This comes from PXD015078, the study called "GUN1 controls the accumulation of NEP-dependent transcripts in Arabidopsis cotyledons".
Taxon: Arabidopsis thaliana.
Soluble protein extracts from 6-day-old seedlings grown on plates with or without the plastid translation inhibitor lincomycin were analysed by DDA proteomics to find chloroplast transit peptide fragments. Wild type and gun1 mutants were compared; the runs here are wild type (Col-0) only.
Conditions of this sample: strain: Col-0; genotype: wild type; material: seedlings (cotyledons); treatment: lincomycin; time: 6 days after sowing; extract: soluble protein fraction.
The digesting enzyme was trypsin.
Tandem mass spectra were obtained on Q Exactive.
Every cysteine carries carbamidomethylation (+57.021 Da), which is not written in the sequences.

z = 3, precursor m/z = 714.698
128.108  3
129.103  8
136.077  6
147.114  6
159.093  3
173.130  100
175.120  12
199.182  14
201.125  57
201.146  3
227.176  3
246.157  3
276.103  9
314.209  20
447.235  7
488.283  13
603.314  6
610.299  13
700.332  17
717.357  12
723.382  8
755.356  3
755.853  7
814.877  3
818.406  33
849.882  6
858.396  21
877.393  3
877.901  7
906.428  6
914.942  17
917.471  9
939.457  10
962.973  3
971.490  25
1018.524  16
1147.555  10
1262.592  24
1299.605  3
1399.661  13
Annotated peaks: a2 = 173.130, y1 = 175.120, int(LI-CO) = 199.182, b2 = 201.125, int(LI) = 227.176, y2 = 246.157, b3 = 314.209, y4 = 488.283, y5 = 603.314, y16^3 = 610.299, y12^2 = 700.332, y6 = 717.357, y13-H2O^2 = 755.356, y13-NH3^2 = 755.853, y14^2 = 814.877, y7 = 818.406, y15-NH3^2 = 849.882, y15^2 = 858.396, y16-NH3^2 = 906.428, y16^2 = 914.942, y8 = 917.471, y17-NH3^2 = 962.973, y17^2 = 971.490, y9 = 1018.524, y10 = 1147.555, y11 = 1262.592, y12 = 1399.661
Putative peptide: TVLISTQHDETVTNDEIAR
Confidence in the match: almost certain, 99%
Formula: C89H148N26O35 | Monoisotopic mass: 2141.0600 Da | Explained intensity: 86% | Backbone bonds with an ion: 15 of 18 | Cleavage: one end was not made by the enzyme | Order taken from the database: T1-V2, T6-Q7, E16-I17